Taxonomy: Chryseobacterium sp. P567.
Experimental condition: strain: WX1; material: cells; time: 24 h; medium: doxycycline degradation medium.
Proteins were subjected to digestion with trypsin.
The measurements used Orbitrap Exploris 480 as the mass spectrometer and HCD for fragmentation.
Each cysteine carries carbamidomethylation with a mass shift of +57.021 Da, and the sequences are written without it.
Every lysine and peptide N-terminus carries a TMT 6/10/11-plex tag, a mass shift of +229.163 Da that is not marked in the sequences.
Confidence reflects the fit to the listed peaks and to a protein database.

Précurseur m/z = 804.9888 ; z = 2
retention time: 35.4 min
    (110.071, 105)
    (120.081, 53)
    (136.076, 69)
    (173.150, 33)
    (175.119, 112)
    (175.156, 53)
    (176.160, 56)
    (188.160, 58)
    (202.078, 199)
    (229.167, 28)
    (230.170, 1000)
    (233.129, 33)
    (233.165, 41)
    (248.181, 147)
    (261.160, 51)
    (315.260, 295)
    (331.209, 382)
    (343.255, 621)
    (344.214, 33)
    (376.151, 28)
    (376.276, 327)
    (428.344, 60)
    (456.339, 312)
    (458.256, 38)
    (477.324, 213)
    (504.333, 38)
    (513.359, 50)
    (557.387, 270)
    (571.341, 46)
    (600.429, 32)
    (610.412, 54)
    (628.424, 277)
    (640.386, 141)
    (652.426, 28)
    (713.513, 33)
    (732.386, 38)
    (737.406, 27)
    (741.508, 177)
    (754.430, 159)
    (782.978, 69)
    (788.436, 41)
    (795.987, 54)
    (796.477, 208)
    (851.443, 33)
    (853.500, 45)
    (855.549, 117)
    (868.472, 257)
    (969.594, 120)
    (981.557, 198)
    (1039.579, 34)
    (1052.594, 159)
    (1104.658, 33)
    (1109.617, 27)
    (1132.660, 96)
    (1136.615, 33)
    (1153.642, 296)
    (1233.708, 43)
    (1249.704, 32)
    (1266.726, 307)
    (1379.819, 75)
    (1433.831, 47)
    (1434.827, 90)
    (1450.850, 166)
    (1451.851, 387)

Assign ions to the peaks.
- whole tag, 230.170
- b1, 343.255
- y1, 376.276
- b2, 456.339
- y9, 1266.726
- y8, 1153.642
- a1, 315.260
- b4, 628.424
- b3, 557.387
- y5, 868.472
- y2, 477.324
- parent-NH3 2+, 796.477
- y6, 981.557
- b5, 741.508
- y7, 1052.594
- y4, 754.430
- y3, 640.386
- b7, 969.594
- b6, 855.549
- b8, 1132.660
- imm. Y, 136.076
- a2, 428.344
- b4-H2O, 610.412
- parent-H2O 2+, 795.987
- b9, 1233.708
- y8-NH3, 1136.615
- y5-NH3, 851.443
- a5, 713.513
- a8, 1104.658
- a4, 600.429
- y9-NH3, 1249.704
- y4-NH3, 737.406

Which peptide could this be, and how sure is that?
IITALNNYTK
Est. probability: 99%

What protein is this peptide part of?
Insulinase family protein (EU348_11810, A0A411DN86, Chryseobacterium indologenes), residues 663 to 672.

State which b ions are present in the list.
b1, b2, b3, b4, b5, b6, b7, b8 and b9.